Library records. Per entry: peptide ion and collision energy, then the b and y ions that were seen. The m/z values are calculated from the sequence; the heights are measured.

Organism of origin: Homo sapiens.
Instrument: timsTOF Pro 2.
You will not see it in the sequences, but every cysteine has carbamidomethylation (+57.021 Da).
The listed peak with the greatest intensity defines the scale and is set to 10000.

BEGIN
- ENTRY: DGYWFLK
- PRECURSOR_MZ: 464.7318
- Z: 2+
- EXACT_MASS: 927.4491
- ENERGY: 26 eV
mz 260.197 abund 5645 [y2]
mz 336.119 abund 2069 [b3]
mz 407.265 abund 8145 [y3]
mz 522.198 abund 2241 [b4]
mz 593.345 abund 10000 [y4]
mz 669.267 abund 3362 [b5]
mz 756.408 abund 5562 [y5]
mz 782.351 abund 3318 [b6]
mz 813.429 abund 3621 [y6]
END

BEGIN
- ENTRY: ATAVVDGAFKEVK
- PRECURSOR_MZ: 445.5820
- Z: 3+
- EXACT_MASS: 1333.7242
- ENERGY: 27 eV
mz 246.181 abund 3076 [y2]
mz 325.697 abund 1868 [y5++]
mz 375.224 abund 3040 [y3]
mz 389.727 abund 3369 [y7++]
mz 447.240 abund 5459 [y8++]
mz 496.774 abund 5054 [y9++]
mz 503.319 abund 3442 [y4]
mz 546.308 abund 3442 [y10++]
mz 557.293 abund 403 [b6]
mz 581.827 abund 2930 [y11++]
mz 614.314 abund 2271 [b7]
mz 632.351 abund 3406 [y12++]
mz 650.387 abund 2600 [y5]
mz 721.424 abund 1685 [y6]
mz 778.446 abund 2673 [y7]
mz 893.473 abund 10000 [y8]
mz 992.541 abund 8203 [y9]
mz 1091.609 abund 2893 [y10]
END

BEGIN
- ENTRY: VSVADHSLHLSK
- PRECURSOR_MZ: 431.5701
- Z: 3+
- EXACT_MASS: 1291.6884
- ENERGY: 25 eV
mz 234.145 abund 1215 [y2]
mz 347.229 abund 962 [y3]
mz 411.235 abund 1633 [y7++]
mz 468.749 abund 1823 [y8++]
mz 472.240 abund 873 [b5]
mz 473.741 abund 810 [b9++]
mz 484.288 abund 1202 [y4]
mz 504.267 abund 3608 [y9++]
mz 553.801 abund 4683 [y10++]
mz 573.799 abund 544 [b11++]
mz 597.317 abund 10000 [y11++]
mz 597.372 abund 443 [y5]
mz 609.299 abund 582 [b6]
mz 684.404 abund 4038 [y6]
mz 696.331 abund 190 [b7]
mz 809.415 abund 532 [b8]
mz 821.463 abund 1912 [y7]
mz 936.490 abund 1379 [y8]
mz 1007.527 abund 2405 [y9]
mz 1106.595 abund 456 [y10]
END

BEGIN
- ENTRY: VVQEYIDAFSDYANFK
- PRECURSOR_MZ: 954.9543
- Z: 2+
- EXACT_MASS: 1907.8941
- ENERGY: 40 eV
mz 294.181 abund 4941 [y2]
mz 327.203 abund 3850 [b3]
mz 408.224 abund 2988 [y3]
mz 456.245 abund 10000 [b4]
mz 479.261 abund 2356 [y4]
mz 619.309 abund 6494 [b5]
mz 642.325 abund 3276 [y5]
mz 732.393 abund 7988 [b6]
mz 757.352 abund 2126 [y6]
mz 844.384 abund 2644 [y7]
mz 847.420 abund 4312 [b7]
mz 918.457 abund 2644 [b8]
mz 991.452 abund 3162 [y8]
mz 1062.489 abund 1207 [y9]
mz 1065.525 abund 1379 [b9]
mz 1152.557 abund 2529 [b10]
mz 1177.516 abund 7070 [y10]
mz 1290.600 abund 2874 [y11]
mz 1430.647 abund 1322 [b12]
mz 1453.663 abund 3162 [y12]
mz 1582.706 abund 3276 [y13]
END

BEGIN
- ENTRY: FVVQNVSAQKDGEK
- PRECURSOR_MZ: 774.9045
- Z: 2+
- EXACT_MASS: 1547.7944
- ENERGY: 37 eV
mz 247.144 abund 6235 [b2]
mz 333.177 abund 2581 [y3]
mz 346.213 abund 6987 [b3]
mz 448.204 abund 6450 [y4]
mz 474.271 abund 1075 [b4]
mz 576.299 abund 6987 [y5]
mz 588.314 abund 4409 [b5]
mz 687.382 abund 3333 [b6]
mz 704.357 abund 5483 [y6]
mz 774.414 abund 9355 [b7]
mz 775.394 abund 10000 [y7]
mz 862.427 abund 7310 [y8]
mz 961.495 abund 1183 [y9]
mz 1075.538 abund 2366 [y10]
mz 1203.596 abund 5913 [y11]
mz 1273.654 abund 3872 [b12]
mz 1302.665 abund 4409 [y12]
END

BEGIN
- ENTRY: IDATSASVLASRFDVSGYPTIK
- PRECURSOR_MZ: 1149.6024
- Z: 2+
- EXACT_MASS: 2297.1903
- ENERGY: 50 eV
mz 361.245 abund 7827 [y3]
mz 458.297 abund 9131 [y4]
mz 678.382 abund 4927 [y6]
mz 765.414 abund 3914 [y7]
mz 864.483 abund 5508 [y8]
mz 929.494 abund 6812 [b10]
mz 1677.844 abund 10000 [b17]
END